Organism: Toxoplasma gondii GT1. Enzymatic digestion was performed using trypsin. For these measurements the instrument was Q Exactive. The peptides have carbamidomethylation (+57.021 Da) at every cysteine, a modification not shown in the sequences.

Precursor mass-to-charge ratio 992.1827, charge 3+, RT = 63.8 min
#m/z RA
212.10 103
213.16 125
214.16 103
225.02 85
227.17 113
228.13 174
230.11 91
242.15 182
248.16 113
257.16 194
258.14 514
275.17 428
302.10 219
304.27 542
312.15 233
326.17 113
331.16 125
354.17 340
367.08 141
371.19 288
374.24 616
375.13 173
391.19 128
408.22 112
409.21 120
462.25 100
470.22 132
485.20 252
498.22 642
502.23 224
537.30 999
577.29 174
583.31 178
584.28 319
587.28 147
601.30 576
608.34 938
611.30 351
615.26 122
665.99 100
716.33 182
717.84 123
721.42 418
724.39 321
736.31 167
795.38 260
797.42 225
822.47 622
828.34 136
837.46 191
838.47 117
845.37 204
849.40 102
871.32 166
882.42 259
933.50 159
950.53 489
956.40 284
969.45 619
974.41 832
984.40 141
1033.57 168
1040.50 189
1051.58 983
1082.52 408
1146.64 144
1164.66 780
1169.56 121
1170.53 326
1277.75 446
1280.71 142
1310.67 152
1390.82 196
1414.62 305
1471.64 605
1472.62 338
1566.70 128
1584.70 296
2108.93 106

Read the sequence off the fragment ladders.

The 3+ precursor at m/z 992.1827 corresponds to a neutral mass of 2973.526 Da.

The y series is read from the C-terminus and starts from water plus a proton (19.018):
y2 275.17: +256.15 = a gap consistent with K + Q
y3 374.24: +99.07 = V
y4 537.30: +163.06 = Y
y5 608.34: +71.04 = A
y6 721.42: +113.08 = L/I
y7 822.47: +101.05 = T
y8 950.53: +128.06 = Q
y9 1051.58: +101.05 = T
y10 1164.66: +113.08 = L/I
y11 1277.75: +113.09 = L/I
y12 1390.82: +113.07 = L/I
What remains between the final y ion and the whole peptide (MH+)? 1583.71 = a stretch that the mass alone does not identify

The b series is read from the N-terminus and starts from a proton (1.007):
b2 242.15: +241.14 = a gap consistent with L/I + Q
b3 371.19: +129.04 = E
b4 502.23: +131.04 = M
b5 601.30: +99.07 = V
b6 716.33: +115.03 = D
b7 845.37: +129.04 = E
b8 974.41: +129.04 = E
b10 1170.53: +196.12 = a gap consistent with P + V
b 1584.70: +414.17 = a stretch that the mass alone does not identify

These steps get as far as [241.14]EMVDEE[196.12][414.17]LLLTQTLAYV[256.15], leaving the gaps open. Read L as L or I.

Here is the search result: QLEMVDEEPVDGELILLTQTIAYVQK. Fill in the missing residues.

241.14: QL, 241.143 by calculation
196.12: PV, 196.121 by calculation
414.17: DGEL, 414.175 by calculation
256.15: QK, 256.154 by calculation
The peptide's calculated mass is 2973.526 Da.

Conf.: high, 99%
Ions assigned: 275.17 y2 +QK; 374.24 y3 +V; 537.30 y4 +Y; 608.34 y5 +A; 721.42 y6 +I; 822.47 y7 +T; 950.53 y8 +Q; 1051.58 y9 +T; 1164.66 y10 +L; 1277.75 y11 +L; 1390.82 y12 +I; 242.15 b2 +QL; 371.19 b3 +E; 502.23 b4 +M; 601.30 b5 +V; 716.33 b6 +D; 845.37 b7 +E; 974.41 b8 +E; 1170.53 b10 +PV; 1471.64 b13 +DGE; 1584.70 b14 +L; 257.16 y2-H2O; 258.14 y2-NH3; 933.50 y8-NH3; 1033.57 y9-H2O; 1146.64 y10-H2O; 354.17 b3-NH3; 485.20 b4-NH3; 584.28 b5-NH3; 828.34 b7-NH3; 956.40 b8-H2O; 1566.70 b14-H2O; 214.16 a2; 212.10 int(TQ-H2O); 227.17 int(LI); 228.13 int(VQ); 230.11 int(TQ); 302.10 int(DGE); 312.15 int(PVD); 326.17 int(EPV); 331.16 int(TQT); 391.19 int(YVQ); 498.22 int(PVDGE); 611.30 int(PVDGEL)